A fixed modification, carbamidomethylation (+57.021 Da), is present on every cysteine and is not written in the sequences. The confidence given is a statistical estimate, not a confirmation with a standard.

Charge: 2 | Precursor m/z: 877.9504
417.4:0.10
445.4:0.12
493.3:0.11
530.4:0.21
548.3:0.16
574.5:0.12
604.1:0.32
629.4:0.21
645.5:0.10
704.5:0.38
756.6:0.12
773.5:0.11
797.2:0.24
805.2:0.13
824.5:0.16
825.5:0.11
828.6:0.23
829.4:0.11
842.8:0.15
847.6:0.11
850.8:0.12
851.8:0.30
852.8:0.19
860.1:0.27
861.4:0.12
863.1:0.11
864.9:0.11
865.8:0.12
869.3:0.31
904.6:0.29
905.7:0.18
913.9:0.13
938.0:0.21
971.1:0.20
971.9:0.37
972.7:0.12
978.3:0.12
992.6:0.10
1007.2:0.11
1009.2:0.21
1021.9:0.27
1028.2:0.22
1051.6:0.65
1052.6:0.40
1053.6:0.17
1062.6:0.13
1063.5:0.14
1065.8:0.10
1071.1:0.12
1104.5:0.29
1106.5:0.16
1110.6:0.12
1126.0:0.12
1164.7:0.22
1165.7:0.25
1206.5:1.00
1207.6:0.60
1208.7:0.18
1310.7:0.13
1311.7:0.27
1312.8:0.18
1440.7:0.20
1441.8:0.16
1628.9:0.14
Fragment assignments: 445.4 -> y4 | 574.5 -> y5 | 645.5 -> y6 | 704.5 -> b5 | 756.6 -> y7-17 | 773.5 -> y7 | 851.8 -> b6 | 852.8 -> b6+i | 869.3 -> parent-18(2+) | 904.6 -> y8 | 905.7 -> y8+i | 1051.6 -> y9 | 1052.6 -> y9+i | 1110.6 -> b8 | 1164.7 -> y10 | 1310.7 -> b10 | 1311.7 -> y11 | 1312.8 -> y11+i | 1440.7 -> y12 | 1441.8 -> y12+i
Leading candidate: KWEFIFMQAEAQVK
Assignment confidence: 99%
Modifications: none | Backbone bonds with an ion: 9 of 13 | From protein: Regulator of G-protein signaling 6 (Rgs6, Q9Z2H2) | Order not shown by the fragments: K1-W2, A11-K14

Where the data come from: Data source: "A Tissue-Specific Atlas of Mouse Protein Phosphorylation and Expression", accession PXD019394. The sample was sourced from Mus musculus. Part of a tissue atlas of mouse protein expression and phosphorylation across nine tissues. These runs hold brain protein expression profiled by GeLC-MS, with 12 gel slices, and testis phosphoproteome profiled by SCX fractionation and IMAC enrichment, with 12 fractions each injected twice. Experimental condition: run type: fraction series; material: brain; extract: whole proteome, in-gel tryptic digest; fraction: 7. Protease for the digest: trypsin. Data were collected with CID fragmentation on LTQ Orbitrap. MS2 resolution: low (0.5 m/z tolerance).